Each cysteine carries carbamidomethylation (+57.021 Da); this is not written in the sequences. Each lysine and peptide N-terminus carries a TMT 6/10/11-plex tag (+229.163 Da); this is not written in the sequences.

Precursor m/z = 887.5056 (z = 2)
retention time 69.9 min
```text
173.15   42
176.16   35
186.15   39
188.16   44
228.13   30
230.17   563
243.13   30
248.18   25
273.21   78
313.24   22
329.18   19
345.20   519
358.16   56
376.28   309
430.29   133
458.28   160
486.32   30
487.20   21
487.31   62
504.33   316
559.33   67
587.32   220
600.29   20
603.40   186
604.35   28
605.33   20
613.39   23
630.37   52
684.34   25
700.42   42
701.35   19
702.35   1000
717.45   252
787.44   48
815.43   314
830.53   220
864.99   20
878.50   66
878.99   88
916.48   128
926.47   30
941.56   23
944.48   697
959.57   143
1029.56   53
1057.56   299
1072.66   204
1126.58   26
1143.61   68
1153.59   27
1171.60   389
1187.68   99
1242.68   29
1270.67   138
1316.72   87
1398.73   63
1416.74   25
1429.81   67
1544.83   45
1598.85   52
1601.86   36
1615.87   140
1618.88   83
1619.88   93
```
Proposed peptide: DIEDLELNVQK - 99%
Calculated monoisotopic mass: 1772.9926 Da | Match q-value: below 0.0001 | Observed mass: 1772.997 Da
Annotated peaks:
internal-LN: 228.13
intact tag: 230.17
internal-IE: 243.13
b1: 345.20
internal-IED: 358.16
y1: 376.28
a2: 430.29
b2: 458.28
y2-H2O: 486.32
internal-EDLE: 487.20
y2-NH3: 487.31
y2: 504.33
a3: 559.33
b3: 587.32
y3: 603.40
b4-H2O: 684.34
y4-NH3: 700.42
b4: 702.35
y4: 717.45
a5: 787.44
b5: 815.43
y5: 830.53
parent-H2O 2+: 878.50
parent-NH3 2+: 878.99
a6: 916.48
b6-H2O: 926.47
y6-H2O: 941.56
b6: 944.48
y6: 959.57
a7: 1029.56
b7: 1057.56
y7: 1072.66
a8: 1143.61
b8-H2O: 1153.59
b8: 1171.60
y8: 1187.68
a9: 1242.68
b9: 1270.67
y9: 1316.72
b10: 1398.73
y10: 1429.81

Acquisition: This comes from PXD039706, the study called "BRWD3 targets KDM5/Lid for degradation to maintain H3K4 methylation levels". Sample species: Drosophila melanogaster. Sample details: material: embryos; time: 18-24 h after egg laying; extract: anti-HA immunoprecipitation; mixed conditions: BRWD3-HA IP and Oregon-R control IP, 3 replicates each. Enzyme used for proteolysis: trypsin. Precursors were fragmented using HCD; instrument: Orbitrap Fusion.